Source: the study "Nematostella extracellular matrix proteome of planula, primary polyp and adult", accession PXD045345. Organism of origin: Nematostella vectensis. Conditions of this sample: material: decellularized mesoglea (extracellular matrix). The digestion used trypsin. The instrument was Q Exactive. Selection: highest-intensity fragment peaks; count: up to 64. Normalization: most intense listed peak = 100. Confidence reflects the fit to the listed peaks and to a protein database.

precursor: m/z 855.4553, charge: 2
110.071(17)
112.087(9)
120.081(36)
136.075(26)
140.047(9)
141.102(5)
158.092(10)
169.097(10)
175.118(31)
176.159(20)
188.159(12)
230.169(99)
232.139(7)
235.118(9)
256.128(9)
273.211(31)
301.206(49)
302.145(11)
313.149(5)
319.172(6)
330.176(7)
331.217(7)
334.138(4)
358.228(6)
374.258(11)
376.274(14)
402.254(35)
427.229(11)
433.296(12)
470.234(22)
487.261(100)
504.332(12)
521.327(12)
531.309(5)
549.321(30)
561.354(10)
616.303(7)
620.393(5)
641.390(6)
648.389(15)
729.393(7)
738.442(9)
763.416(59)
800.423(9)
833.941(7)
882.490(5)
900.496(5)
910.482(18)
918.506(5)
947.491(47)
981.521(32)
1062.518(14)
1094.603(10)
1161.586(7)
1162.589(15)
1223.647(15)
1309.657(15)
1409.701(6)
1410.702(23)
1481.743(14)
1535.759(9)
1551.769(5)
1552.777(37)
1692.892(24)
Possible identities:
#1 (+229.16)-ATFVDFALEPASGR [confident]
Intensity explained: 70%; Bonds covered: 12 of 13; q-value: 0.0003; From protein: Bone morphogenetic protein I-like protein (NEMVEDRAFT_v1g94984, A7RVK4); Neutral mass: 1708.896 Da; Residues whose order the peaks leave open: P10-A11
Ion assignments:
R-NH3 immonium	112.087
F immonium	120.081
internal PA-CO	141.102
y1-NH3	158.092
internal PA	169.097
y1	175.118
whole tag	230.169
y2	232.139
internal PAS	256.128
a1	273.211
b1	301.206
y3-NH3	302.145
internal PASG	313.149
y3	319.172
internal DFA	334.138
a2	374.258
b2	402.254
y5-NH3	470.234
y5	487.261
a3	521.327
b3-H2O	531.309
b3	549.321
y6	616.303
a4	620.393
b4	648.389
y7	729.393
b5	763.416
y8	800.423
a6	882.490
b6	910.482
y9	947.491
b7	981.521
y10	1062.518
b8	1094.603
y11	1161.586
b9	1223.647
y13	1409.701